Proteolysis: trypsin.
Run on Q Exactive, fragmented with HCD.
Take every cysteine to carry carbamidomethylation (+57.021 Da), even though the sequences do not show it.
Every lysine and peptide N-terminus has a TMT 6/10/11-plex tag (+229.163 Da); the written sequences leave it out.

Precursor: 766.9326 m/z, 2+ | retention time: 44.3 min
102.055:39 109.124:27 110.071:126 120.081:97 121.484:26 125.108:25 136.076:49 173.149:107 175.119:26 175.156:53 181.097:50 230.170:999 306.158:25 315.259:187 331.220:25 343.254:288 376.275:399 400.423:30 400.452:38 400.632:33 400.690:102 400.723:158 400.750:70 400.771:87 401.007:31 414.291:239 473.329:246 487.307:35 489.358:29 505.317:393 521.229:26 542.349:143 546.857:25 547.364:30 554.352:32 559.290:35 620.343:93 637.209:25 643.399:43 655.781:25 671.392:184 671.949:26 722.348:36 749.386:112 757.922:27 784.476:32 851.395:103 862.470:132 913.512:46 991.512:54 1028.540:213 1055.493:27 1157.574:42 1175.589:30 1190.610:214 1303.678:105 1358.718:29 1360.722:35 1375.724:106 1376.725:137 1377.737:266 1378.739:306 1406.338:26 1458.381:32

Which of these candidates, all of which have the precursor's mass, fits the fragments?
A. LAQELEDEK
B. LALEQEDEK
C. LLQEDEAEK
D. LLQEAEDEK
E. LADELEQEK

Candidate A, LAQELEDEK. Matched b and y ions per candidate: 14 for A, 11 for B, 6 for C, 10 for D and 7 for E.

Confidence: firm
Fragment ions:
102.055 → immonium E
230.170 → whole tag
315.259 → a1
343.254 → b1
376.275 → y1
414.291 → b2
487.307 → y2-18
505.317 → y2
542.349 → b3
620.343 → y3
643.399 → a4
671.392 → b4
749.386 → y4
757.922 → precursor-18^2
784.476 → b5
862.470 → y5
913.512 → b6
991.512 → y6
1028.540 → b7
1190.610 → y8